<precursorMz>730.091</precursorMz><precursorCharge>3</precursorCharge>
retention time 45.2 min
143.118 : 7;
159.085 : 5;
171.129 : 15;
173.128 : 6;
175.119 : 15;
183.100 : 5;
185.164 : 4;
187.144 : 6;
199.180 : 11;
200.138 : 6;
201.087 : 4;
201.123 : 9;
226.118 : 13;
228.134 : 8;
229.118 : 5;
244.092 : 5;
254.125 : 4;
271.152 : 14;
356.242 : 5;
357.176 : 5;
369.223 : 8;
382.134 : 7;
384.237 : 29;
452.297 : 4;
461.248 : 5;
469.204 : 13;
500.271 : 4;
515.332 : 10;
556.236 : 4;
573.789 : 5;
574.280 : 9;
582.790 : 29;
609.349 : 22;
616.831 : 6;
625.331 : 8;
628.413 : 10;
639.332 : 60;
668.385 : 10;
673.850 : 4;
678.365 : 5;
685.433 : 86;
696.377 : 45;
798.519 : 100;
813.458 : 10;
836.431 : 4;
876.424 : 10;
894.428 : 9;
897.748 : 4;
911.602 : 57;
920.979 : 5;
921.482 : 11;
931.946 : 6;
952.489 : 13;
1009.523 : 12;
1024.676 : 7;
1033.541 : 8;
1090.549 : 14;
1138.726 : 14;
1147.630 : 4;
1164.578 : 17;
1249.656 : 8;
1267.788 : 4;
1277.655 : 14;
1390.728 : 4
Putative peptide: NRIPQSPQENLILGLNLLR
Reliability: 99%
Competing matches: nothing close
Modified residues: none
Calculated mass: 2187.2488 Da
Matched intensity: 74%
Order taken from the database: N1-R2, P4-Q5, P7-Q8, N16-L18
Peak identities:
y1 175.119
y4 515.332
y5 628.413
y6 685.433
y7 798.519
y8 911.602
y9 1024.676
y10 1138.726
y11 1267.788
b2 271.152
b3 384.237
b5 609.349
b6 696.377
b8 921.482
b8^2 461.248
b10 1164.578
b10^2 582.790
b11 1277.655
b11^2 639.332
b12 1390.728
b2-NH3 254.125
b6-H2O 678.365
b10-H2O^2 573.789
b10-NH3^2 574.280
a3 356.242
a6 668.385
a11 1249.656
internal-NL-CO 200.138
internal-PQ 226.118
internal-NL 228.134
internal-EN 244.092
internal-ENL 357.176
internal-PQEN 469.204

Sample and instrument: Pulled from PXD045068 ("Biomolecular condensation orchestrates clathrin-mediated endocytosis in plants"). Organism of origin: Arabidopsis thaliana. Recorded for this sample: strain: PSB-D; material: cell suspension culture. Proteins were cut into peptides with trypsin. What were the spectra measured on? Q Exactive.